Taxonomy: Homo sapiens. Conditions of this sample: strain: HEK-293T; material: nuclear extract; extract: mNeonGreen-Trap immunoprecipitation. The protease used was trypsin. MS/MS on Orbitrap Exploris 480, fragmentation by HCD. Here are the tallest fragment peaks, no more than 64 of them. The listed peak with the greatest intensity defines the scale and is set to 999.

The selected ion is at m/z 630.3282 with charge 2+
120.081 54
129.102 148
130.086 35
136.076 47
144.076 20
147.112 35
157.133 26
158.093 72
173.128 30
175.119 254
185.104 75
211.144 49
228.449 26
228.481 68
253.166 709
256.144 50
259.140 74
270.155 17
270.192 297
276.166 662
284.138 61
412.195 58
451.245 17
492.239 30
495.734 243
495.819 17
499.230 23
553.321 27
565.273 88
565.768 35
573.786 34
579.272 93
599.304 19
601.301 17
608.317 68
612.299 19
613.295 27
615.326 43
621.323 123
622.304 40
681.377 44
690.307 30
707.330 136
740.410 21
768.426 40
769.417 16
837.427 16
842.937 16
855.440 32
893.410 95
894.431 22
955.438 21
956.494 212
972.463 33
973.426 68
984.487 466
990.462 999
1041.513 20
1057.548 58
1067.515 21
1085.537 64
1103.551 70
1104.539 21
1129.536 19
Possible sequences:
1. LRPWQSSETR (very high)
PTMs: none | Molecular formula: C54H86N18O17 | Theoretical neutral mass: 1258.6418 Da | Bond coverage: 9 of 9 | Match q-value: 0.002 | From protein: Splicing factor 1 (SF1, Q15637) | Residues: 262-271 | Organism: Homo sapiens | Measured neutral mass: 1258.642 Da | Termini: one end was not made by the enzyme | Residues the ladder does not order: none
Peak assignments:
- y1, 175.119
- y2, 276.166
- y4, 492.239
- y5, 579.272
- y6, 707.330
- y7, 893.410
- y8, 990.462
- y8++, 495.734
- y9++, 573.786
- b2, 270.192
- b4, 553.321
- b5, 681.377
- b7, 855.440
- b8, 984.487
- b9, 1085.537
- y1-NH3, 158.093
- y2-NH3, 259.140
- y6-NH3, 690.307
- y9-NH3, 1129.536
- y9-NH3++, 565.273
- b2-NH3, 253.166
- b7-H2O, 837.427
- b9-H2O, 1067.515
- a8, 956.494
- p-H2O++, 621.323
- int(PW-CO), 256.144
- int(PW), 284.138
- int(PWQ), 412.195
- int(PWQS), 499.230